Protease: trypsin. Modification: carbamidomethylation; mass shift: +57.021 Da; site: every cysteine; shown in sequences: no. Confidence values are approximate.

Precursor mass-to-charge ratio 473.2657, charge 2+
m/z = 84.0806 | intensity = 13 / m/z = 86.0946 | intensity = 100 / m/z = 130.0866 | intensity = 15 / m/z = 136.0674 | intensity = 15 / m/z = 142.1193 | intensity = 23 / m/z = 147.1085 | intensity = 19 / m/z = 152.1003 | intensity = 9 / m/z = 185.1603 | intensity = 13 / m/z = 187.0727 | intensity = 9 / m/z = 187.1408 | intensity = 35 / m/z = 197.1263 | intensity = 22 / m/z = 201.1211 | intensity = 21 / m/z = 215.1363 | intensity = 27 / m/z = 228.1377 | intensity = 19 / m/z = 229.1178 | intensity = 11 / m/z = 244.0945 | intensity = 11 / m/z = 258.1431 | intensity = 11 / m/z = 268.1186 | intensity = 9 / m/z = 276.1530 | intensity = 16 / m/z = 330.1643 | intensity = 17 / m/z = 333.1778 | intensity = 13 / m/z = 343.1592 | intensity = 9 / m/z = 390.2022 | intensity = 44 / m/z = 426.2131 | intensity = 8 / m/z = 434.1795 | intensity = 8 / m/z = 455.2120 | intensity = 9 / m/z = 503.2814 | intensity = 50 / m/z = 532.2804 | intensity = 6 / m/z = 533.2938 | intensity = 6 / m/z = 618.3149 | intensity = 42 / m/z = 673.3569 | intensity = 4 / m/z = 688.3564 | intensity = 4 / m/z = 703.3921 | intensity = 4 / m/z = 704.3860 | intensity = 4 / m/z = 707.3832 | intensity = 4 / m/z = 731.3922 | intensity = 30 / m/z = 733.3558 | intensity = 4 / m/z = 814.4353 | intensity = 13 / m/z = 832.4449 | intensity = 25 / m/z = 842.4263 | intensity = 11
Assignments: 147.11 [y1 +K] | 276.15 [y2 +E] | 333.18 [y3 +G] | 390.20 [y4 +G] | 503.28 [y5 +L] | 618.31 [y6 +D] | 731.39 [y7 +L] | 832.44 [y8 +T] | 215.14 [b2 +LT] | 130.09 [y1-NH3] | 258.14 [y2-H2O] | 814.44 [y8-H2O] | 197.13 [b2-H2O] | 187.14 [a2] | 187.07 [internal GE] | 201.12 [internal LD-CO] | 228.14 [internal LGG] | 229.12 [internal LD] | 244.09 [internal GGE] | 330.16 [internal TLD] | 343.16 [internal DLGG] | 84.08 [Imm-K-NH3] | 86.09 [Imm-L/I]
Candidate sequences:
1. LTLDLGGEK (confidence 99%)
PTMs: none; Calculated monoisotopic mass: 944.5179 Da; Explained intensity: 80%; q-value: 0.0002; Measured neutral mass: 944.517 Da; Order not shown by the fragments: none